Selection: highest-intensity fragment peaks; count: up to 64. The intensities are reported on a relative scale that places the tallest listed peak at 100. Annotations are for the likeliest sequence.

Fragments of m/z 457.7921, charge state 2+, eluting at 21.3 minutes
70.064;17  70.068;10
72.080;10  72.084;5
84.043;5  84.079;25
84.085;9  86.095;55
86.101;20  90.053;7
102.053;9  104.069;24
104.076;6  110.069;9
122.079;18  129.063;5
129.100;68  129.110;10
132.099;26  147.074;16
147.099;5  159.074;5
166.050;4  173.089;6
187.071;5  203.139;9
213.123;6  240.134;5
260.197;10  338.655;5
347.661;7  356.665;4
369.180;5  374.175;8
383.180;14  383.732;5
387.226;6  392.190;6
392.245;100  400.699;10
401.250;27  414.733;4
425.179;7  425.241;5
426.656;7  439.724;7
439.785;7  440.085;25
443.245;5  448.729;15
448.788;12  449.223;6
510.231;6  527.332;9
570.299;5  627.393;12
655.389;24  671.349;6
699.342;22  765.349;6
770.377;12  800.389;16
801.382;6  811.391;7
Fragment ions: y(1) +L at 132.099, y(2) +K at 260.197, b(4) at 527.332, b(6) +GA at 655.389, b(7)++ +K at 392.245, b(7)-NH3++ at 383.732, a(6) at 627.393, prec-H2O++ at 448.788, imm(E-H2O) at 84.043, imm(K-NH3) at 84.079, imm(L/I) at 86.095
Sequence: RELKGAKL - 65% / KREIQKI - 15% / other - 20%

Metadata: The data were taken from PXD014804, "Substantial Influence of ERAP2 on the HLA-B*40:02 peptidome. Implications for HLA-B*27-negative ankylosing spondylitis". The sample analysed here came from Homo sapiens. Sample conditions: strain: HMy2.C1R transfected with HLA-B*40:02; material: B lymphoblastoid cells; extract: HLA class I-bound peptides (W6/32 immunoaffinity, acid elution). The peptides were not produced by a protease digestion step. MS2 spectra: HCD, acquired on Q Exactive.